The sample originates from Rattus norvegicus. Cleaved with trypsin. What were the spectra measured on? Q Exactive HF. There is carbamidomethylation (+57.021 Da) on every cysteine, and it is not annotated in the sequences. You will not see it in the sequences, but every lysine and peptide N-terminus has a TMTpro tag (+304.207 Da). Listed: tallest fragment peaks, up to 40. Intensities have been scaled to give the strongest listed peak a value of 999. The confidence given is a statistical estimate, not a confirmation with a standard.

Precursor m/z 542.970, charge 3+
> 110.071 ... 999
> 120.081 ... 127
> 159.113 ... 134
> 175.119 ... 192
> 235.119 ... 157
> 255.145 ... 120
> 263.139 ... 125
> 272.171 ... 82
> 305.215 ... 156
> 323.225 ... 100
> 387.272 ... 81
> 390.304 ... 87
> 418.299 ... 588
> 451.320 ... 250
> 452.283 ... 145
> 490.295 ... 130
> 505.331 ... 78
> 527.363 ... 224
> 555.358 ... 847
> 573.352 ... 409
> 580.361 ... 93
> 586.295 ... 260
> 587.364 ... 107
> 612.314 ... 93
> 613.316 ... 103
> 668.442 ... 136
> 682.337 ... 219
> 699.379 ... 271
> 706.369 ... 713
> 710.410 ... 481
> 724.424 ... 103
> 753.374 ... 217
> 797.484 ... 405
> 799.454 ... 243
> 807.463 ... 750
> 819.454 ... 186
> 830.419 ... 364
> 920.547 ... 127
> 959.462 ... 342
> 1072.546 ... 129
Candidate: LHLEMLADQPR 0.99
Mods: only the fixed ones | Intensity explained: 50% | Bonds covered: 8 of 10 | Order not fixed by the main ion series: A7-Q9
What each peak is:
  110.071 immonium H
  175.119 y1
  255.145 y2-NH3
  272.171 y2
  305.215 cleaved tag
  390.304 a1
  418.299 b1
  527.363 a2
  555.358 b2
  586.295 y5
  668.442 b3
  699.379 y6
  797.484 b4
  830.419 y7
  959.462 y8
  1072.546 y9